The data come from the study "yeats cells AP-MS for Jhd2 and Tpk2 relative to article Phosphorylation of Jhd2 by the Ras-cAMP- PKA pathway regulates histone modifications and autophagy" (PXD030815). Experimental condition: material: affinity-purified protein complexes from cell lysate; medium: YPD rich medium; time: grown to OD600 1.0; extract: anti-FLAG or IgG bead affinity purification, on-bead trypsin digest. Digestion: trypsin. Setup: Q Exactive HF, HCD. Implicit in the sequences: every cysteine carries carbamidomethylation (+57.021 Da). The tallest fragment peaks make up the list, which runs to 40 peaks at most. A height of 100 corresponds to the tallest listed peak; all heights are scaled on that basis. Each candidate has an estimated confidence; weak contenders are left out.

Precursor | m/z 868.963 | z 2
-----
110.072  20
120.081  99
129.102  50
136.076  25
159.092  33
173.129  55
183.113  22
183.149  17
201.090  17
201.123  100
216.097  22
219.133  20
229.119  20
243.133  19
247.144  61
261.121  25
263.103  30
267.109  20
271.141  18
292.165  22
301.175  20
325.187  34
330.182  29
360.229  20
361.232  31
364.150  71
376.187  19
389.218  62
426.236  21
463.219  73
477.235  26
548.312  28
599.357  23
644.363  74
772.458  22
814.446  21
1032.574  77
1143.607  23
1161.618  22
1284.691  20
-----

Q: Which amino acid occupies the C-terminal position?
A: L/I = leucine or isoleucine.

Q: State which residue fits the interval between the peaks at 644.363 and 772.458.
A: The interval measures 128.095 and matches lysine (K), residue mass 128.095.

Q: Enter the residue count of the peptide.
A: Peptide length = 15 residues.

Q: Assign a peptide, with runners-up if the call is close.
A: {"VTFDIEPYKPINTSL": "secure"}

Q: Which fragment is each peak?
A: imm(F) = 120.081; imm(Y) = 136.076; a2 = 173.129; b2-H2O = 183.113; b2 = 201.123; internal-NT = 216.097; y2 = 219.133; internal-DI = 229.119; internal-IE = 243.133; internal-FD = 263.103; internal-YK = 292.165; internal-PIN = 325.187; b3-H2O = 330.182; internal-TFD = 364.150; internal-FDI = 376.187; internal-PYK = 389.218; internal-PINT = 426.236; b4 = 463.219; internal-TFDI = 477.235; internal-PYKPI = 599.357; y6 = 644.363; y7 = 772.458; y9 = 1032.574; y10-H2O = 1143.607; y10 = 1161.618

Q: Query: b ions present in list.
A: b2 and b4.

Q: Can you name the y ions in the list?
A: y2, y6, y7, y9 and y10.

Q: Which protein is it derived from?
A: Eukaryotic peptide chain release factor subunit 1 (SUP45, P12385), residues 107 to 121.

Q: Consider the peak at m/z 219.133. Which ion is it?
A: m/z 219.133 is due to y2, that is, the last 2 residues (SL), charge 1+.